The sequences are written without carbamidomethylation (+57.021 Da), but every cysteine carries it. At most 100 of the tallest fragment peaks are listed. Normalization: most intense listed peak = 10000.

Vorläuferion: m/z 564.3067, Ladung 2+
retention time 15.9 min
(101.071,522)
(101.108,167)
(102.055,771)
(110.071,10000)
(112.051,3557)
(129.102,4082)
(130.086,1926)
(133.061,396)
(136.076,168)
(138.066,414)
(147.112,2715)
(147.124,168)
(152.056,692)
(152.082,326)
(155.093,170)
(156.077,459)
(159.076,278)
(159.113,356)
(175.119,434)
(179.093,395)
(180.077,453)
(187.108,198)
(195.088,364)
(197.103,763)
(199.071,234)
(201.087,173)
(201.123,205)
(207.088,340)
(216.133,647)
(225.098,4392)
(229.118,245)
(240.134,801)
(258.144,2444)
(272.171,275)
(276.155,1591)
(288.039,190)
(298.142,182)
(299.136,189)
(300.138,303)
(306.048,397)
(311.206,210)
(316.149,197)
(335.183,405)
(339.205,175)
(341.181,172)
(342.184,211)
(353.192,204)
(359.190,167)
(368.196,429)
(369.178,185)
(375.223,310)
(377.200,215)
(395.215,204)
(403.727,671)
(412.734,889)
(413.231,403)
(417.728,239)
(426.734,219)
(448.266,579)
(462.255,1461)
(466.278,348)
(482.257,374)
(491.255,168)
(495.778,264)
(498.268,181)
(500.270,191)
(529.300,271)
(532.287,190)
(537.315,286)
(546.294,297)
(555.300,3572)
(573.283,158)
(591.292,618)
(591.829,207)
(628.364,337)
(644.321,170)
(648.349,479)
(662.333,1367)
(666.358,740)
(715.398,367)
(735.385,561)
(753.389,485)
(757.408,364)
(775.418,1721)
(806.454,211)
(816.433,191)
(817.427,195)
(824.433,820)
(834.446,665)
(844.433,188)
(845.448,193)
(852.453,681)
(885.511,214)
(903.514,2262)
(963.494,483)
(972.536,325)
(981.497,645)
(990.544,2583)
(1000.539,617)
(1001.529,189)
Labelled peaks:
| m/z | ion |
|---|---|
| 147.11 | y1 +K |
| 276.16 | y2 +E |
| 375.22 | y3 +V |
| 462.26 | y4 +S |
| 591.29 | y5 +E |
| 662.33 | y6 +A |
| 775.42 | y7 +L |
| 903.51 | y8 +K |
| 990.54 | y9 +S |
| 495.78 | y9++ |
| 225.10 | b2 +HS |
| 353.19 | b3 +K |
| 466.28 | b4 +L |
| 537.32 | b5 +A |
| 666.36 | b6 +E |
| 753.39 | b7 +S |
| 377.20 | b7++ |
| 852.45 | b8 +V |
| 426.73 | b8++ |
| 981.50 | b9 +E |
| 491.26 | b9++ |
| 129.10 | y1-H2O |
| 130.09 | y1-NH3 |
| 258.14 | y2-H2O |
| 573.28 | y5-H2O |
| 644.32 | y6-H2O |
| 757.41 | y7-H2O |
| 885.51 | y8-H2O |
| 972.54 | y9-H2O |
| 207.09 | b2-H2O |
| 335.18 | b3-H2O |
| 448.27 | b4-H2O |
| 648.35 | b6-H2O |
| 735.39 | b7-H2O |
| 368.20 | b7-H2O++ |
| 834.45 | b8-H2O |
| 417.73 | b8-H2O++ |
| 963.49 | b9-H2O |
| 197.10 | a2 |
| 555.30 | precursor-H2O++ |
| 159.11 | internal-SV-CO |
| 187.11 | internal-SV |
| 201.09 | internal-AE |
| 201.12 | internal-VE-CO |
| 216.13 | internal-SK |
| 229.12 | internal-VE |
| 298.14 | internal-ESV-H2O |
| 316.15 | internal-ESV |
| 101.11 | immonium K |
| 102.06 | immonium E |
| 110.07 | immonium H |
First choice: HSKLAESVEK (0.99)
Modified residues: none; Chemical formula: C48H82N14O17; Calculated mass: 1126.5982 Da; Mass error: +0.5 ppm; Backbone bonds with an ion: 9 of 9; Protein match: FACT complex subunit SPT16 (SUPT16H, Q9Y5B9); Species: Homo sapiens; Measured neutral mass: 1126.599 Da; Order not fixed by the main ion series: none

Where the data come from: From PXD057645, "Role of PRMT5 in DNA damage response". The sample was taken from Homo sapiens. Experimental condition: treatment: untreated. The protease here was trypsin. Fragment spectra were generated by HCD and measured on Orbitrap Exploris 240.